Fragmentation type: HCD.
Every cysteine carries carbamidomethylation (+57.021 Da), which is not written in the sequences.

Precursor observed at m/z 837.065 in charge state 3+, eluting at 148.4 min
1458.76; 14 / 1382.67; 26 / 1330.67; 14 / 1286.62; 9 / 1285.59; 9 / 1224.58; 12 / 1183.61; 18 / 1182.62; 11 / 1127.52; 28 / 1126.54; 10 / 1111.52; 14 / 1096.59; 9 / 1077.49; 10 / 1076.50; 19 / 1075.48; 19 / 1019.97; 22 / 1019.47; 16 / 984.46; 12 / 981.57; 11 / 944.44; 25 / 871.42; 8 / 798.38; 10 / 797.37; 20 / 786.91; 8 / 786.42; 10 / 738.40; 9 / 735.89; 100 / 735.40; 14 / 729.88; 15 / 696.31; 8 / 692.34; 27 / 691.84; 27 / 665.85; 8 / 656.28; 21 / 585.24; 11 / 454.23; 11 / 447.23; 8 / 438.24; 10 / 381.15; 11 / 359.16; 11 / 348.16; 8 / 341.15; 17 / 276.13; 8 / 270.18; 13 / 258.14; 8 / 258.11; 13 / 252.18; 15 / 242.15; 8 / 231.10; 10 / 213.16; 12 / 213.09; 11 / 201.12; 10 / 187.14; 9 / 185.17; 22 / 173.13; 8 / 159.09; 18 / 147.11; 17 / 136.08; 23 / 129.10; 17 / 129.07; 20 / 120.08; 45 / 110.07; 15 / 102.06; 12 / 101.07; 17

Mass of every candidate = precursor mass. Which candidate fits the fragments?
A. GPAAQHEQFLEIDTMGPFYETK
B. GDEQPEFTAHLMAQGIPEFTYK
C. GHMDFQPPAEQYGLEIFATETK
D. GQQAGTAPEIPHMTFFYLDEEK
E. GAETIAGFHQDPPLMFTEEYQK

Candidate E. Number of matched b and y ions: 1 for A, 1 for B, 1 for C, 1 for D and 15 for E.

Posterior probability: 99%
Marked peaks: 101.07 = a2; 102.06 = imm(E); 110.07 = imm(H); 120.08 = imm(F); 129.07 = b2; 129.10 = y1-H2O; 136.08 = imm(Y); 147.11 = y1; 213.09 = DP internal; 231.10 = ET internal; 242.15 = IAG internal; 258.11 = b3; 258.14 = y2-NH3; 276.13 = AGF internal; 341.15 = b4-H2O; 359.16 = b4; 381.15 = HQD internal; 438.24 = y3; 454.23 = b5-H2O; 691.84 = y11++; 692.34 = y11++ iso1; 696.31 = y5; 797.37 = y6; 944.44 = y7; 1019.47 = y17++; 1019.97 = y17++ iso1; 1075.48 = y8; 1126.54 = y19++; 1127.52 = b11; 1224.58 = b12; 1382.67 = y11